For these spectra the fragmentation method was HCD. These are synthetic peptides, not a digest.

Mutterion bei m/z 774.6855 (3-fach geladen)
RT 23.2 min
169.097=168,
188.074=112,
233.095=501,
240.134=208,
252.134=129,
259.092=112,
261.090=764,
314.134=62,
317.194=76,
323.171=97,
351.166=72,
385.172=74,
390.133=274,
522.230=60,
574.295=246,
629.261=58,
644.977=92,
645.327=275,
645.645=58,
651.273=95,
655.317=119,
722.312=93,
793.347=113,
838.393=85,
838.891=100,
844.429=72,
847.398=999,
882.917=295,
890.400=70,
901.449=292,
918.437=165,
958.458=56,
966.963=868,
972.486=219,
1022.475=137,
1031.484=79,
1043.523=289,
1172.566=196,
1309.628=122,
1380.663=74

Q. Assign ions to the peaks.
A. 317.194 -> y3 +AAR | 574.295 -> y6 +GAE | 645.327 -> y7 +A | 323.171 -> y7++ | 844.429 -> y9 +AQ | 901.449 -> y10 +G | 972.486 -> y11 +A | 1043.523 -> y12 +A | 1172.566 -> y13 +E | 1309.628 -> y14 +H | 655.317 -> y14++ | 1380.663 -> y15 +A | 847.398 -> y18++ +PSE | 882.917 -> y19++ +A | 918.437 -> y20++ +A | 966.963 -> y21++ +P | 644.977 -> y21+++ | 1031.484 -> y22++ +E | 261.090 -> b2 +ME | 390.133 -> b3 +E | 629.261 -> b6 +PAA | 838.393 -> y18-H2O++ | 838.891 -> y18-NH3++ | 958.458 -> y21-NH3++ | 1022.475 -> y22-H2O++ | 233.095 -> a2 | 169.097 -> internal PA | 240.134 -> internal PAA | 259.092 -> internal EE | 314.134 -> internal PSE | 385.172 -> internal APSE | 522.230 -> internal PSEAH | 651.273 -> internal PSEAHE

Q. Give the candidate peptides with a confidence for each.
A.
1) MEEPAAPSEAHEAAGAQAGAEAAR	0.99